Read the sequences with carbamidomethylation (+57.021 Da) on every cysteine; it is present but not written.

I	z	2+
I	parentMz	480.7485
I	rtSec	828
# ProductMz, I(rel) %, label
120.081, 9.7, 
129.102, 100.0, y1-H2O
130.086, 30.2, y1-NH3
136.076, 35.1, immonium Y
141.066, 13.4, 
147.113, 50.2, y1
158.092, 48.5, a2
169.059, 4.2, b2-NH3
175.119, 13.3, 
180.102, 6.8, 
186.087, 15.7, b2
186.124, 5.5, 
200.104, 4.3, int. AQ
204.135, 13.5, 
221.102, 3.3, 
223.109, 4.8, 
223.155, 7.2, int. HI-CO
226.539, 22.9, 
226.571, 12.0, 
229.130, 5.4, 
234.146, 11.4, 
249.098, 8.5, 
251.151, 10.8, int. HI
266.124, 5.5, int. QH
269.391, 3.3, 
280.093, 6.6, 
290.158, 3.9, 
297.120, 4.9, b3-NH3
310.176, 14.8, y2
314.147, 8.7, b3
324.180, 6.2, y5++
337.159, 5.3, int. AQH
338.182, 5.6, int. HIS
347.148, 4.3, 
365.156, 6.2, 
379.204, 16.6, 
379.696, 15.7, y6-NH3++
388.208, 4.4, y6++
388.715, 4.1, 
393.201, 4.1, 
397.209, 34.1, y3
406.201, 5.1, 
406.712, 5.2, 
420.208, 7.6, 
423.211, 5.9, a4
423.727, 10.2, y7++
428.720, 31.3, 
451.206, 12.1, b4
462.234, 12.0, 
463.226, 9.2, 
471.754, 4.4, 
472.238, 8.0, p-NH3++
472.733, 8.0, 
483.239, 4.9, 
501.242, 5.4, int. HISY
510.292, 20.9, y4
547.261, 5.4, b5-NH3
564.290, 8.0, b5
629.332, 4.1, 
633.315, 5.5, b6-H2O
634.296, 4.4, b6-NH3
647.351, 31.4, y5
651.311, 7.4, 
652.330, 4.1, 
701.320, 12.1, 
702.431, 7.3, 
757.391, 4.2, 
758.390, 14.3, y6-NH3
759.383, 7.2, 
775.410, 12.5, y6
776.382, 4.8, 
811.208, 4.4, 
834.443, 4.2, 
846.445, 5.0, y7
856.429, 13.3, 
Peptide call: NAQHISYK, confident, 99%
Modified residues: none; Theoretical neutral mass: 959.4825 Da; Explained intensity: 62%; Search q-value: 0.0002; From protein: Purine nucleoside phosphorylase (CBS1_02100, A0ABX5QQL9); Location: 39-46; Neutral mass: 959.482 Da; Residues the ladder does not order: none

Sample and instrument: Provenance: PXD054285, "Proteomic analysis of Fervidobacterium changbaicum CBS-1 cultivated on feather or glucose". The sample is from Fervidobacterium changbaicum. The proteins underwent trypsin digestion. The instrument was Orbitrap Exploris 480.